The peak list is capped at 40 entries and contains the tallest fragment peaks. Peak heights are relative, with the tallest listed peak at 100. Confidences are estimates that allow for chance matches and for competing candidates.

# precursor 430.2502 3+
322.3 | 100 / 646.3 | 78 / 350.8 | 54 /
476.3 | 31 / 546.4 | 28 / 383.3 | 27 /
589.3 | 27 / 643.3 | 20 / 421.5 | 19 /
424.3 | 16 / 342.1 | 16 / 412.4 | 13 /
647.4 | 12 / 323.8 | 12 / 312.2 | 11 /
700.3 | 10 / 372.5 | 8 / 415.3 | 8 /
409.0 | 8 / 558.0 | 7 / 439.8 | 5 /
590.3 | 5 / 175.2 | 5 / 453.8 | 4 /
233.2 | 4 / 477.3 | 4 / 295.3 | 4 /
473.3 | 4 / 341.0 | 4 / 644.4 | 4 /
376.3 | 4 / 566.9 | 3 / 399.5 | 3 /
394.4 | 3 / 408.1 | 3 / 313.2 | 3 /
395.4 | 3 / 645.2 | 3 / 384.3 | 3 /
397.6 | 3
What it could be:
1. (tmt)-VFLGPYAHR | 99%
Mods: a TMT 6/10/11-plex tag on the N-terminus | Share of listed intensity explained: 81% | Taxon: Mus musculus
Peaks accounted for: 175.2: y1 | 312.2: y2 | 322.3: y5^2 | 323.8: b4^2 | 350.8: y6^2 | 372.5: b5^2 | 383.3: y3 | 384.3: y3 iso1 | 424.3: prec-H2O^3 | 453.8: b6^2 | 476.3: b2 | 477.3: b2 iso1 | 546.4: y4 | 558.0: b8^2 | 589.3: b3 | 590.3: b3 iso1 | 643.3: y5 | 644.4: y5 iso1 | 646.3: b4 | 647.4: b4 iso1 | 700.3: y6

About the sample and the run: Sample source (organism): Mus musculus. Protease for the digest: trypsin. How were the ions fragmented? By CID. Fragment m/z values are accurate only to about 0.5.